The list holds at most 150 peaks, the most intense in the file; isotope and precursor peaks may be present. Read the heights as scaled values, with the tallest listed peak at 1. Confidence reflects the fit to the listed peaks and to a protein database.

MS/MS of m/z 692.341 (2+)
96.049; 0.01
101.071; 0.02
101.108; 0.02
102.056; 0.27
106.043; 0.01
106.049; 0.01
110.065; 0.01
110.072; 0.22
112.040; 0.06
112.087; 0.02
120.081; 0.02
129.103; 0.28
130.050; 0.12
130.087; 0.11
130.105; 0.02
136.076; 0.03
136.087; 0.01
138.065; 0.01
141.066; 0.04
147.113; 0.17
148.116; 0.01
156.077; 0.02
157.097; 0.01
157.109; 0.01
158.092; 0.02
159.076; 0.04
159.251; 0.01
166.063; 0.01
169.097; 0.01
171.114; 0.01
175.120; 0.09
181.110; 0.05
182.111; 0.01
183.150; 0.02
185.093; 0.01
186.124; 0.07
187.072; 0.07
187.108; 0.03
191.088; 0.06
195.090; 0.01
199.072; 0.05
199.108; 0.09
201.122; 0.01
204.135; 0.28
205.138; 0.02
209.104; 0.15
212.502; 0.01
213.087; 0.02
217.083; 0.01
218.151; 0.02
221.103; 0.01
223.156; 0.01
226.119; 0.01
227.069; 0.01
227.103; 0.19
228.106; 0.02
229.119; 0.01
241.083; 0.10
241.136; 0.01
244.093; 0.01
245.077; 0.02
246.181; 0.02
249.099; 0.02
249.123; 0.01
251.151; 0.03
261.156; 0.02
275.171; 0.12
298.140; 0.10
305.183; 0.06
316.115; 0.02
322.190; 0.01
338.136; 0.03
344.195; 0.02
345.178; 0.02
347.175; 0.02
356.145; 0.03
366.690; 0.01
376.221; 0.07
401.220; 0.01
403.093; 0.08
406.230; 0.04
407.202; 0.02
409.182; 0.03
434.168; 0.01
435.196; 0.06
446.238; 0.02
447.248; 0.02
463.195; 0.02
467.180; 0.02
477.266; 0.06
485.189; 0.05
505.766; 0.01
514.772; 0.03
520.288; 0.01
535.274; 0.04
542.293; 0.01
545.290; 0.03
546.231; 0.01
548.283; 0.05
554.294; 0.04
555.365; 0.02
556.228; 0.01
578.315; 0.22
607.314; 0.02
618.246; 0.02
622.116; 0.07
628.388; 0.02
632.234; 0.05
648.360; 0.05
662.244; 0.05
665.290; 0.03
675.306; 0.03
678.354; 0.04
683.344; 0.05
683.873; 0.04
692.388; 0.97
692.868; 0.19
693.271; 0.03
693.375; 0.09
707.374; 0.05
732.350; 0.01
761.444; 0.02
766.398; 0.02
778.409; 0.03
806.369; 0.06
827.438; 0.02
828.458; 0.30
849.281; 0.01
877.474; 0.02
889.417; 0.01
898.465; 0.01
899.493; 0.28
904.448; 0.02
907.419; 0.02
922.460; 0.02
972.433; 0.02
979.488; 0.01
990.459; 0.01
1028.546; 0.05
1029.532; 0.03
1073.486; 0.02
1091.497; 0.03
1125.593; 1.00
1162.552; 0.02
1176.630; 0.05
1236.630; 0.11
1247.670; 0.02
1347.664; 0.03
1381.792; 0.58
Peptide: (ac)-SEPEAHITTTAGK
Confidence in the match: confident, 99%
Modifications: acetylation on the N-terminus
Elemental formula: C58H94N16O23
Calculated monoisotopic mass: 1382.6678 Da
Share of listed intensity explained: 55%
Bond coverage: 11 of 12
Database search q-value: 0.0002
From protein: Propionyl-CoA carboxylase beta chain 5 (accD2, A0ABY3Z0A5)
Species: Streptomyces rimosus
Observed mass: 1382.667 Da
Order not fixed by the main ion series: H6-I7
Matched peaks: y1 147.113 | y2 204.135 | y3 275.171 | y4 376.221 | y5 477.266 | y6 578.315 | y8 828.458 | y9 899.493 | y10 1028.546 | y10++ 514.772 | y11 1125.593 | b1 130.050 | b3 356.145 | b4 485.189 | b5 556.228 | b7 806.369 | b8 907.419 | y1-H2O 129.103 | y1-NH3 130.087 | y2-H2O 186.124 | y2-NH3 187.108 | y10-H2O++ 505.766 | y11-H2O++ 554.294 | y12-H2O 1236.630 | b2-H2O 241.083 | b3-H2O 338.136 | b4-H2O 467.180 | b9-H2O 990.459 | b10-H2O 1091.497 | a1 102.056 | precursor-H2O++ 683.344 | internal-AH-CO 181.110 | internal-EP-CO 199.108 | internal-AH 209.104 | internal-HI-CO 223.156 | internal-EP 227.103 | internal-HI 251.151 | internal-PEA 298.140 | internal-AHI 322.190 | internal-PEAH 435.196 | internal-PEAHI 548.283 | Imm-K 101.108 | Imm-H 110.072 | y1-H2O iso1 130.105 | y1 iso1 148.116 | internal-AH-CO iso1 182.111 | y2 iso1 205.138 | internal-EP iso1 228.106

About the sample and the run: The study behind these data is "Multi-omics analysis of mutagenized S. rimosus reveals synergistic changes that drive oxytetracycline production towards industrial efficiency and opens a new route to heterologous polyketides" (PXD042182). The sample material stems from Streptomyces rimosus subsp. rimosus. Sample details: material: cells. The protease used was trypsin. Analysis was carried out on Q Exactive HF. Charge deconvolution was applied to those fragments whose charge was readable.